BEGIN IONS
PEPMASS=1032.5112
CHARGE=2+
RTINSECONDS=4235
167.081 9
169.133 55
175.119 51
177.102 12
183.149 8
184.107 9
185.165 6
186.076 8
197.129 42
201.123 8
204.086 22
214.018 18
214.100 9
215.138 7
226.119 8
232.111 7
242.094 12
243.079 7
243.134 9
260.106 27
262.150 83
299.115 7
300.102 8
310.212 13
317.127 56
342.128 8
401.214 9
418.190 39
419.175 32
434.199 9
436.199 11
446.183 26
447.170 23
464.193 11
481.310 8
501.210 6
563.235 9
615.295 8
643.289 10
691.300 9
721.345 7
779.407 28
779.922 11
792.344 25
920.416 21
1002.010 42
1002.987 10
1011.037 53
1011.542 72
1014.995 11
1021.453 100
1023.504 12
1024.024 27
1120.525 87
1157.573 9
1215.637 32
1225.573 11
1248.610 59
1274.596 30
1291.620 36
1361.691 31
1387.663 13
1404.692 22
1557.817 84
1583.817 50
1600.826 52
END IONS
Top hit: QMGFPVIK[+43.0058]VTQTQEGDSR
Confidence: 90%
Modifications: carbamylation on K8; Molecular formula: C87H142N26O30S; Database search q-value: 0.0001; From protein: Aminopeptidase (DPMN_188354, A0A9D4DQQ9); Position in protein: 539-556; Neutral mass: 2063.008 Da; Residues whose order the peaks leave open: Q1-M2, P5-V6, T10-Q11, G15-D16
Fragment assignments: 169.13 (internal-PV-CO); 175.12 (y1); 197.13 (internal-PV); 201.12 (internal-VT); 232.11 (a2); 242.09 (b2-H2O); 243.08 (b2-NH3); 260.11 (b2); 262.15 (y2); 299.12 (b3-H2O); 300.10 (b3-NH3); 310.21 (internal-PVI); 317.13 (b3); 401.21 (internal-GFPV); 434.20 (y4); 436.20 (a4); 446.18 (b4-H2O); 447.17 (b4-NH3); 464.19 (b4); 481.31 (internal-PVIK[+43.0058]); 563.24 (y5); 643.29 (b6-NH3); 691.30 (y6); 792.34 (y7); 1021.45 (y9); 1023.50 (prec-H2O^2); 1120.53 (y10); 1274.60 (y11-NH3); 1291.62 (y11); 1387.66 (y12-NH3); 1404.69 (y12); 1600.83 (y14)

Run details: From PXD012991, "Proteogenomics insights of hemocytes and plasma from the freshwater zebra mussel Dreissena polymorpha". Species: Dreissena polymorpha. enzyme=trypsin. Spectrometer: Q Exactive.